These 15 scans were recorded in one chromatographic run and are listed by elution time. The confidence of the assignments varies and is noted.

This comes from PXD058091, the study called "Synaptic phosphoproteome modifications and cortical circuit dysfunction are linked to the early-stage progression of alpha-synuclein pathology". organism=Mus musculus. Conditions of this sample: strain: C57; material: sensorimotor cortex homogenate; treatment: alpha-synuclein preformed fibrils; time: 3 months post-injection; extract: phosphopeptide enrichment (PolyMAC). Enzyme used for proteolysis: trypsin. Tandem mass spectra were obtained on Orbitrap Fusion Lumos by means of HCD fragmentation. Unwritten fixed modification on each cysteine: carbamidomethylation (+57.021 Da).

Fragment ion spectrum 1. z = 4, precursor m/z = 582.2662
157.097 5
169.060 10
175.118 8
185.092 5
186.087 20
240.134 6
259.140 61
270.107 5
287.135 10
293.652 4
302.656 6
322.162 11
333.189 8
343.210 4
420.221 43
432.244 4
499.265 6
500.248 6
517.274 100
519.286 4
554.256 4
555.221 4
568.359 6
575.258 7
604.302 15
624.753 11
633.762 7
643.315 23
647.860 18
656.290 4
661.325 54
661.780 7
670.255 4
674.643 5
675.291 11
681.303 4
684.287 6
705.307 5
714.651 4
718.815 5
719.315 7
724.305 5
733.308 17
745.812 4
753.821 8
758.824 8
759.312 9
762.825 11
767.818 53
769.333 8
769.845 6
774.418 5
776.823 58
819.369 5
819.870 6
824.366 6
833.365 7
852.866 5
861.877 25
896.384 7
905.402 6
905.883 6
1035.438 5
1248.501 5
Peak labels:
- y1, 175.12
- y3, 333.19
- y4, 420.22
- y5, 517.27
- y5++, 259.14
- y6, 604.30
- y6++, 302.66
- y7, 661.33
- y8, 774.42
- b2, 186.09
- b3, 287.14
- b10++, 575.26
- b14++, 733.31
- b15++, 776.82
- b16++, 833.37
- b17++, 861.88
- b18++, 905.40
- y5-H2O, 499.27
- y5-NH3, 500.25
- y6-H2O++, 293.65
- y7-H2O, 643.32
- y7-H2O++, 322.16
- b2-NH3, 169.06
- b3-NH3, 270.11
- b14-H2O++, 724.31
- b15-H2O++, 767.82
- b16-H2O++, 824.37
- b17-H2O++, 852.87
- b18-H2O++, 896.38
- int SP-CO, 157.10
- int SP, 185.09
Assignment: GQTPN(deam)HNQRDGDSGSLGSPSASR 45%; or GQTPNHN(deam)QRDGDSGSLGSPSASR 40%; or GQTPNHNQ(deam)RDGDSGSLGSPSASR 5%
Same sequence; the site is what is uncertain.
Measured neutral mass: 2325.036 Da

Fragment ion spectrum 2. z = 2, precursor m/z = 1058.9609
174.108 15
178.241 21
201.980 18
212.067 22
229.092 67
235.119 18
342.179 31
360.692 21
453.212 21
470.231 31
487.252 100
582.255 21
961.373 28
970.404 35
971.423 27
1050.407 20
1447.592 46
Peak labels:
- y4, 487.25
- y8, 970.40
- y12, 1447.59
- b2, 229.09
- b3, 342.18
- b5, 470.23
- b2-NH3, 212.07
- b5-NH3, 453.21
- b6-NH3, 582.26
- int PH, 235.12
Assignment: NNLGAEAPHQN(deam)GECHPNEK 90%
Monoisotopic mass: 2115.9028 Da | Measured neutral mass: 2115.907 Da

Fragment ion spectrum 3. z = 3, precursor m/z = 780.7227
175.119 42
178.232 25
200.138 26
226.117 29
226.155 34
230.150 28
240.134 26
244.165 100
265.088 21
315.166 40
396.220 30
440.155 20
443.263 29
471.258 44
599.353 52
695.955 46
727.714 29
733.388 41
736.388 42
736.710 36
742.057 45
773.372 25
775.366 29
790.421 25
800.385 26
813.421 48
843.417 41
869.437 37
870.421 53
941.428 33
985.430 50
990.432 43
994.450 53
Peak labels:
- y2, 244.17
- y8, 790.42
- b2, 200.14
- b3, 315.17
- b5, 471.26
- b6, 599.35
- b14++, 775.37
- y2-H2O, 226.16
- b16-H3PO4++, 813.42
- a5, 443.26
Assignment: KADGVKPQTNST(ph)KNSSAITSPK picked at isotope +1 15%; or KADGVKPQTNS(ph)TKNSSAITSPK picked at isotope +1 15%; or KADGVKPQT(ph)NSTKNSSAITSPK picked at isotope +1 10%; or KADGVKPQTNSTKNSSAITS(ph)PK picked at isotope +1 10%
Same sequence; the site is what is uncertain.
Measured neutral mass: 2339.146 Da (M+1 peak)

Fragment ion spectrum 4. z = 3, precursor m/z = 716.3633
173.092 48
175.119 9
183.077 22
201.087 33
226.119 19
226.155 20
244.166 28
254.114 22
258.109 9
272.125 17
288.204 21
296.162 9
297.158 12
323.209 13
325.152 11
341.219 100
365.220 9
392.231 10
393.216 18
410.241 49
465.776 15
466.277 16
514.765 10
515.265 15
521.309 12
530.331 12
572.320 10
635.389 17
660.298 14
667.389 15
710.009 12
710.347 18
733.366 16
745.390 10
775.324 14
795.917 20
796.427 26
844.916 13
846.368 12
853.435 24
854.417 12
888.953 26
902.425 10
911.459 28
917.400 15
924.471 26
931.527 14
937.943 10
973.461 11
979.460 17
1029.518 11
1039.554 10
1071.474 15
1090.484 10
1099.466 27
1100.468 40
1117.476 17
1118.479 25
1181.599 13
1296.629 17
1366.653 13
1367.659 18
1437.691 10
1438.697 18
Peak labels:
- y1, 175.12
- y2, 288.20
- y4, 530.33
- y5, 667.39
- y6, 796.43
- y7, 911.46
- y8, 1039.55
- b8, 979.46
- b2-NH3, 183.08
- b9-NH3, 1090.48
- p-NH3+++, 710.35
Assignment: AQEHRDLEQKDEHLELR picked at isotope +1 99%
Monoisotopic mass: 2145.0563 Da | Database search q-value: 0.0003 | Measured neutral mass: 2146.068 Da (M+1 peak)

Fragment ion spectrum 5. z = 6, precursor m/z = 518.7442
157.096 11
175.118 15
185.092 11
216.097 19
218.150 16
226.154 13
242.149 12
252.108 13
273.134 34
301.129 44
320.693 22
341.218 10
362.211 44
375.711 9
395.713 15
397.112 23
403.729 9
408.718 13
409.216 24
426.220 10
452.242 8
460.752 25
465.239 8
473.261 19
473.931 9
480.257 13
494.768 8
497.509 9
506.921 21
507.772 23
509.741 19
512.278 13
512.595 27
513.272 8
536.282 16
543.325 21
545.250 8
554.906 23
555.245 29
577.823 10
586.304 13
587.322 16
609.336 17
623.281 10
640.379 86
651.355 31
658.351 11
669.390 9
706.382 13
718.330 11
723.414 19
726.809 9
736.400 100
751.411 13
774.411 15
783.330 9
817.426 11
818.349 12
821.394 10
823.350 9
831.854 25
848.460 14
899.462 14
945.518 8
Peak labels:
- y1, 175.12
- y3, 426.22
- y5, 718.33
- y12++, 783.33
- y13++, 831.85
- y13+++, 554.91
- b5, 587.32
- b8++, 465.24
- y13-NH3++, 823.35
- y13+++ iso1, 555.25
Assignment: KKENSEVNTPGFLPNHDHSEQYEHNR picked at isotope +1 40%; or KKENSEVN(deam)TPGFLPNHDHSEQYEHNR 15%; or KKEN(deam)SEVNTPGFLPNHDHSEQYEHNR 10%
Either deamidation, or the instrument picked a heavier isotope.
Measured neutral mass: 3106.422 Da (M+1 peak)

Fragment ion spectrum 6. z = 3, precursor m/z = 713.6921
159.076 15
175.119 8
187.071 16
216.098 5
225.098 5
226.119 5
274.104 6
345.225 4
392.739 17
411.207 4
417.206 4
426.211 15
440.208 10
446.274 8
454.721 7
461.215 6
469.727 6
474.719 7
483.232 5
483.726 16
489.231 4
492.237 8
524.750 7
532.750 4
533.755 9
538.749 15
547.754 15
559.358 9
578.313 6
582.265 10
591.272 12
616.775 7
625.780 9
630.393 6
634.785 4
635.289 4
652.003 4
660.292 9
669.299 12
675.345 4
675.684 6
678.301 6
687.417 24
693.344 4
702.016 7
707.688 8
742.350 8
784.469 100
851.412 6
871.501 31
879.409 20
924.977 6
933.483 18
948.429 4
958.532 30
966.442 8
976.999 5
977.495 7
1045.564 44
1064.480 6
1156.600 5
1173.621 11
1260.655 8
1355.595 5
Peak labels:
- y1, 175.12
- y3, 345.23
- y4, 446.27
- y5, 559.36
- y6, 630.39
- y7, 687.42
- y8, 784.47
- y8++, 392.74
- y9, 871.50
- y10, 958.53
- y11, 1045.56
- y12, 1173.62
- y13, 1260.66
- y19++, 933.48
- y20++, 977.00
- y21+++, 675.35
- b2, 187.07
- b3, 274.10
- b8, 742.35
- b9, 879.41
- b9++, 440.21
- b10, 966.44
- b10++, 483.73
- b11++, 547.75
- b12++, 591.27
- b13++, 634.79
- b14, 1355.60
- b14++, 678.30
- y12-NH3, 1156.60
- y12-H2O++, 578.31
- y19-NH3++, 924.98
- b10-H2O, 948.43
- b10-H2O++, 474.72
- b11-H2O++, 538.75
- b12-H2O++, 582.27
- b13-H2O++, 625.78
- b14-H2O++, 669.30
- a2, 159.08
- a9, 851.41
- p-H2O+++, 707.69
- int SQ, 216.10
- int SH, 225.10
- int PGA, 226.12
- b13++ iso1, 635.29
- y21+++ iso1, 675.68
- y20++ iso1, 977.50
Assignment: DASPGR(me)GSHSQSSSPGALTLGR 85%
Monoisotopic mass: 2138.0465 Da | Measured neutral mass: 2138.054 Da

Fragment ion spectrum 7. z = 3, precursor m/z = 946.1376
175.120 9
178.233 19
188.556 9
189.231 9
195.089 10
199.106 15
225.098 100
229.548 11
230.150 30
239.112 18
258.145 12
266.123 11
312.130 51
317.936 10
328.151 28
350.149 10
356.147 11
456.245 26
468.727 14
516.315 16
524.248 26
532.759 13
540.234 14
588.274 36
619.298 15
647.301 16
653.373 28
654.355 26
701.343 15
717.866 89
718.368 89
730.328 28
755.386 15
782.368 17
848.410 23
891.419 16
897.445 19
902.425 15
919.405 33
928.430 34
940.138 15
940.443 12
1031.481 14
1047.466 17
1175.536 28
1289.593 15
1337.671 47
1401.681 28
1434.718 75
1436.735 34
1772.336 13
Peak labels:
- y4, 516.32
- y5, 653.37
- y11, 1337.67
- y12, 1434.72
- y12++, 717.87
- b2, 225.10
- b3, 312.13
- b13, 1401.68
- b13++, 701.34
- b7-H2O, 730.33
- b9-H2O, 928.43
- int PT, 199.11
- int TK, 230.15
- int TH, 239.11
- int HQ, 266.12
- int TPE, 328.15
- int PETK, 456.25
- int PPTED, 540.23
- y12++ iso1, 718.37
Assignment: SHSPTHTPTPETKPPTEDELHQQIK picked at isotope +1 90%
Monoisotopic mass: 2834.3835 Da | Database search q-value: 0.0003 | Measured neutral mass: 2835.391 Da (M+1 peak)

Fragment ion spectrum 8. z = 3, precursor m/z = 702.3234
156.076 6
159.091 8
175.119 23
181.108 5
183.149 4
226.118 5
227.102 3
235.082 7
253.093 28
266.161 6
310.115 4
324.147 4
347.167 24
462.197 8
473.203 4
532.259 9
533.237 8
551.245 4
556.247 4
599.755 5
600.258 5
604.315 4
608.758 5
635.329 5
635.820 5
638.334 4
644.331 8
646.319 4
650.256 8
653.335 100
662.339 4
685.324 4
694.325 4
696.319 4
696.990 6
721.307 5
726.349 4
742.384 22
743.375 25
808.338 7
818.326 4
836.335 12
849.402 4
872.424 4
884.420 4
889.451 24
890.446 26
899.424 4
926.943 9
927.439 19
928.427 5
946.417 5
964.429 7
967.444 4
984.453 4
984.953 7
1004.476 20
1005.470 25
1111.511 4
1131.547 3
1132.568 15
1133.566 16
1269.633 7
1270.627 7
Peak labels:
- y1, 175.12
- y3, 347.17
- y7, 742.38
- y8, 889.45
- y9, 1004.48
- y10, 1132.57
- y11, 1269.63
- y11++, 635.33
- y16++, 926.94
- y17++, 984.45
- b2, 253.09
- b3, 310.12
- b6, 650.26
- b7, 836.34
- b9++, 551.25
- b10++, 608.76
- y8-NH3, 872.42
- b2-H2O, 235.08
- b7-H2O, 818.33
- b10-H2O++, 599.76
- a7, 808.34
- p-H2O+++, 696.32
- imm. W, 159.09
- b10-H2O++ iso1, 600.26
- y16++ iso1, 927.44
- y17++ iso1, 984.95
- y10 iso1, 1133.57
- y11 iso1, 1270.63
Assignment: HN(deam)GPENWHKDFPIANGDR 99%
Monoisotopic mass: 2103.9511 Da | Measured neutral mass: 2103.948 Da

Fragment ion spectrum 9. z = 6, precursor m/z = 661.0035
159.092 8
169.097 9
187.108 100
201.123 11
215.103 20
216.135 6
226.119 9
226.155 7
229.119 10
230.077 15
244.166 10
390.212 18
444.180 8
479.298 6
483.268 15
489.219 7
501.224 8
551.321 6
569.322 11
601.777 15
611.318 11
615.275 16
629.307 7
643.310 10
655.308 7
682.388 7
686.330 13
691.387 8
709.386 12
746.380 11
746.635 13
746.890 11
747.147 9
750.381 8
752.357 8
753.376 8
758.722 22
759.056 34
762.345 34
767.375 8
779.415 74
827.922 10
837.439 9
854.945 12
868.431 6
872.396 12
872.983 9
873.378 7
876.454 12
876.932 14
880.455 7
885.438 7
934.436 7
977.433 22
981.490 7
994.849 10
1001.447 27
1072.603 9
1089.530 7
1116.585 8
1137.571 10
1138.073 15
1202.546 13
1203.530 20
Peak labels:
- y5, 615.28
- y6, 762.35
- y8, 977.43
- y8++, 489.22
- y10, 1202.55
- y10++, 601.78
- y22++, 1137.57
- y22+++, 758.72
- y29+++, 994.85
- b2, 215.10
- y7-H2O, 872.40
- y7-NH3, 873.38
- a2, 187.11
- int PGA, 226.12
- y22+++ iso1, 759.06
- y22++ iso1, 1138.07
Assignment: DVNDTASFKPPEVASKPPGASLAGPKPVPQSQFSEHDK picked at isotope +1 50%; or DVNDTASFKPPEVASKPPGASLAGPKPVPQ(deam)SQFSEHDK 5%
Either deamidation, or the instrument picked a heavier isotope.
Measured neutral mass: 3959.977 Da (M+1 peak)

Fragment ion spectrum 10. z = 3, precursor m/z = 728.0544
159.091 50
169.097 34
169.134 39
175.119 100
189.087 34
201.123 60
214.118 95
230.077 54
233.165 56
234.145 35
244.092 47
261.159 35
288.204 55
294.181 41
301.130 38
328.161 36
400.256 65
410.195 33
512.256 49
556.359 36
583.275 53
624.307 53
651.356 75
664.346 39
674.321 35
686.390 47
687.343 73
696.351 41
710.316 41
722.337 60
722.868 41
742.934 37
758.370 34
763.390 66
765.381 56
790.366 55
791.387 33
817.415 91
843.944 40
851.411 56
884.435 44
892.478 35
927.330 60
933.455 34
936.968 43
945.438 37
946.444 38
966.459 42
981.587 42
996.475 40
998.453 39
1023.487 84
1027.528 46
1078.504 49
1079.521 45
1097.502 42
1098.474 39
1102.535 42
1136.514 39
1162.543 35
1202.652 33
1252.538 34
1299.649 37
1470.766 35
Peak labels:
- y4, 400.26
- y5, 556.36
- y11, 1299.65
- b2, 214.12
- b3, 328.16
- y9-H3PO4, 981.59
- y13-H3PO4++, 686.39
- y14-H3PO4++, 742.93
Assignment: VNNASLIGLGYTQT(ph)LRPGVK picked at isotope +1 40%; or VNNASLIGLGYT(ph)QTLRPGVK picked at isotope +1 25%
Same sequence; the site is what is uncertain.
Measured neutral mass: 2181.141 Da (M+1 peak)

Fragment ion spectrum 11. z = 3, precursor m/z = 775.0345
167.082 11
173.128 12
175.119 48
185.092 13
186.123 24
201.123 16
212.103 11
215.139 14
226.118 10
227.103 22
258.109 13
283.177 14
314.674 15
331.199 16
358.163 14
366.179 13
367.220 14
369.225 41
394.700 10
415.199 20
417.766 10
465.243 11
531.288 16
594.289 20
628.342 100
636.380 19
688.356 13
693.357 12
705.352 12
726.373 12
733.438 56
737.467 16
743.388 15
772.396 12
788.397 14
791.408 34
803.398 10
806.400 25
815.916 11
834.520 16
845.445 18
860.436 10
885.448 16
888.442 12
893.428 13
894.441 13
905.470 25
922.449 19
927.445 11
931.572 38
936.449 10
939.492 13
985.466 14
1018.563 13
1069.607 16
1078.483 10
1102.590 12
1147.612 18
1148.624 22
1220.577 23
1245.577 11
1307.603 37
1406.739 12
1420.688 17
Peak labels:
- y1, 175.12
- y3, 369.23
- y6, 636.38
- y7, 733.44
- y7++, 367.22
- b2, 258.11
- y11-H3PO4, 1147.61
- y11-H3PO4 iso1, 1148.62
Assignment: QEPEPGPNVEPS(ph)FTPPAVPPR picked at isotope +1 35%; or QEPEPGPNVEPSFT(ph)PPAVPPR picked at isotope +1 30%
Same sequence; the site is what is uncertain.
Measured neutral mass: 2322.082 Da (M+1 peak)

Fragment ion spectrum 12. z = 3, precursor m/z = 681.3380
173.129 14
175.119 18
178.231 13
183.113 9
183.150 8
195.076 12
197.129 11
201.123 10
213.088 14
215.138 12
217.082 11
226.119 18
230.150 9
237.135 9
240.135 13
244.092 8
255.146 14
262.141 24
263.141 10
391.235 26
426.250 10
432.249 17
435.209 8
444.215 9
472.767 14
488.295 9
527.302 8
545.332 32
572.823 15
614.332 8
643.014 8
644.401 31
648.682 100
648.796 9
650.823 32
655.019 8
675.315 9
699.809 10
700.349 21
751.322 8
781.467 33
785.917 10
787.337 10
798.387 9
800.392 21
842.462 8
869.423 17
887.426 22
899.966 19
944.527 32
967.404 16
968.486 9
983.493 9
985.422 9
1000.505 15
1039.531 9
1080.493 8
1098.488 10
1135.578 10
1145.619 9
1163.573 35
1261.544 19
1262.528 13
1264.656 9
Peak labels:
- y2, 262.14
- y4, 432.25
- y5, 545.33
- y6, 644.40
- y7, 781.47
- y7++, 391.24
- y8, 944.53
- y8++, 472.77
- y10++, 572.82
- b10, 1098.49
- b11, 1261.54
- b12++, 699.81
- b4-H3PO4, 426.25
- b5-H3PO4, 527.30
- b6-H3PO4, 614.33
- b7-H2O, 751.32
- b8-H3PO4, 800.39
- b9-H3PO4, 887.43
- b9-H3PO4++, 444.22
- b10-H3PO4, 1000.51
- b11-H3PO4, 1163.57
- b12-H3PO4++, 650.82
- b13-H3PO4++, 700.35
- p-H3PO4+++, 648.68
- int SL-CO, 173.13
- int SL-H2O, 183.11
- int SL, 201.12
- int ES, 217.08
- int HV, 237.14
Assignment: RSLS(ph)TSGESLYHVLGLDK 45%; or RS(ph)LSTSGESLYHVLGLDK 25%; or RSLST(ph)SGESLYHVLGLDK 15%; or RSLSTS(ph)GESLYHVLGLDK 10%
Same sequence; the site is what is uncertain.
Measured neutral mass: 2040.992 Da

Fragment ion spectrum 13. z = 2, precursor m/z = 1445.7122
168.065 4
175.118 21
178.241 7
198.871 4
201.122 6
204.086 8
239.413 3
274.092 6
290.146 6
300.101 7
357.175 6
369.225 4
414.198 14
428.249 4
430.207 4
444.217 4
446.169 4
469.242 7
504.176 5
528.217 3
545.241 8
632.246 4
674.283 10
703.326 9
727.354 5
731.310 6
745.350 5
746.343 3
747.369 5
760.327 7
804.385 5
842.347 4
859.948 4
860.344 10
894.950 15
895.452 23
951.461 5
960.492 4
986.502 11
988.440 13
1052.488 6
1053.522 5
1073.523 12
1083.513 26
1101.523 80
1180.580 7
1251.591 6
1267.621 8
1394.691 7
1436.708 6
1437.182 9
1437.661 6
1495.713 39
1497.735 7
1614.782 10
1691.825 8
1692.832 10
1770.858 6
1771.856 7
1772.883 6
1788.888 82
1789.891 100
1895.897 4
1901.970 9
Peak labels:
- y1, 175.12
- y2, 290.15
- y6, 747.37
- y7, 804.39
- y8, 951.46
- y9, 1052.49
- y11, 1251.59
- y13, 1495.71
- y15, 1691.83
- y16, 1788.89
- y16++, 894.95
- y17, 1901.97
- b3, 357.18
- b4, 414.20
- b5, 545.24
- b6, 674.28
- b7, 731.31
- b8, 860.34
- b9, 988.44
- b10, 1101.52
- b13, 1394.69
- y16-H2O, 1770.86
- y16-NH3, 1771.86
- b5-NH3, 528.22
- b8-H2O, 842.35
- b10-H2O, 1083.51
- b16-NH3, 1692.83
- a2, 201.12
- a10, 1073.52
- p-NH3++, 1436.71
- int GEKL, 428.25
- int QGME, 446.17
- y16++ iso1, 895.45
- y16 iso1, 1789.89
Assignment: DLQGMEGEKLPPVPFAQTFGTNLEDR picked at isotope +1 99%
Monoisotopic mass: 2888.4015 Da | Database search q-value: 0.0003 | Measured neutral mass: 2889.410 Da (M+1 peak)

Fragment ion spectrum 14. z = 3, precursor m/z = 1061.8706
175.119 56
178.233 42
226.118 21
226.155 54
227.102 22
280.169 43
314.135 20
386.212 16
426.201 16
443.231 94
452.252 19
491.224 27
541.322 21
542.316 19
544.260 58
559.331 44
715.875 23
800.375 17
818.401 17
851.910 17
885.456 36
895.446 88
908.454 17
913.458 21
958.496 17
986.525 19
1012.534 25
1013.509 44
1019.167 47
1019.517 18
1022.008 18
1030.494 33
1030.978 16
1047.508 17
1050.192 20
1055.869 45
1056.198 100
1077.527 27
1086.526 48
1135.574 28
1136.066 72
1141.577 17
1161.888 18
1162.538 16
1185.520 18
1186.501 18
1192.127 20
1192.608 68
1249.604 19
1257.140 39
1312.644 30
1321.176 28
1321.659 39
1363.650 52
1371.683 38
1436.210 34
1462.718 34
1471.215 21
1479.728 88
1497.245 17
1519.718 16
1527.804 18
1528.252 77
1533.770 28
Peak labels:
- y1, 175.12
- y4, 559.33
- y4++, 280.17
- y6++, 386.21
- y7, 885.46
- y7++, 443.23
- y9++, 544.26
- y15++, 851.91
- y16++, 908.45
- y18++, 1022.01
- y19++, 1086.53
- y20++, 1136.07
- y21++, 1192.61
- y22++, 1257.14
- y23++, 1321.18
- y24++, 1371.68
- y25++, 1436.21
- y26++, 1479.73
- y27++, 1528.25
- y27+++, 1019.17
- b2, 226.16
- b7, 800.38
- b8, 913.46
- b9, 1012.53
- b10, 1141.58
- y4-H2O, 541.32
- y10-NH3, 1185.52
- y18-NH3++, 1013.51
- y19-H2O++, 1077.53
- y23-NH3++, 1312.64
- y26-NH3++, 1471.22
- y27-NH3++, 1519.72
- b8-H2O, 895.45
- p-H2O+++, 1055.87
- p-NH3+++, 1056.20
- int PSE, 314.14
Assignment: KPSETQELVQ(deam)QVLSLATQDSDNPDLRDR 98%
Monoisotopic mass: 3182.5691 Da | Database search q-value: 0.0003 | Measured neutral mass: 3182.590 Da

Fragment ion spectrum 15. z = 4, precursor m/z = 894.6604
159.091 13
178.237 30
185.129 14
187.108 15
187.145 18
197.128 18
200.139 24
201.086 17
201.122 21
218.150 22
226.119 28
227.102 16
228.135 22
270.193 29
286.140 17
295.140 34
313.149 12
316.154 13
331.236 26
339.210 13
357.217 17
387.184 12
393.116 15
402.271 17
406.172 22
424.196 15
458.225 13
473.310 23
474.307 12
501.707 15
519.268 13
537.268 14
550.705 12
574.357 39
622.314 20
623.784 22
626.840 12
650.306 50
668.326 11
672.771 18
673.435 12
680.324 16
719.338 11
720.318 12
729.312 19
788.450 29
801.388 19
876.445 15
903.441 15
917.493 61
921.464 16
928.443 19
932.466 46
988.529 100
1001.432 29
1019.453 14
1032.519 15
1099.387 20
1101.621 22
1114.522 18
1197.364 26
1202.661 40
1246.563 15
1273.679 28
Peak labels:
- y2, 218.15
- y3, 331.24
- y4, 402.27
- y5, 473.31
- y6, 574.36
- y8, 788.45
- y9, 917.49
- y10, 988.53
- y11, 1101.62
- y12, 1202.66
- b2, 270.19
- b5, 650.31
- y2-H2O, 200.14
- y2-NH3, 201.12
- b3-H3PO4, 339.21
- b6-NH3, 720.32
- b10-H2O, 1197.36
- b12-H3PO4++, 672.77
- b13-H3PO4++, 729.31
- int LA, 185.13
- int VS, 187.11
- int AE, 201.09
- int PQ, 226.12
- int IN, 228.14
- int S(ph)PQ, 393.12
Assignment: RLS(ph)NVSS(ph)S(ph)GSINLLES(ph)PQLATLAEDVTAALAK 20%; or RLS(ph)NVS(ph)SS(ph)GSINLLES(ph)PQLATLAEDVTAALAK 15%; or RLS(ph)NVS(ph)S(ph)SGSINLLES(ph)PQLATLAEDVTAALAK 15%; or RLS(ph)NVSSS(ph)GS(ph)INLLES(ph)PQLATLAEDVTAALAK 15%
Same sequence; the site is what is uncertain.
Measured neutral mass: 3574.612 Da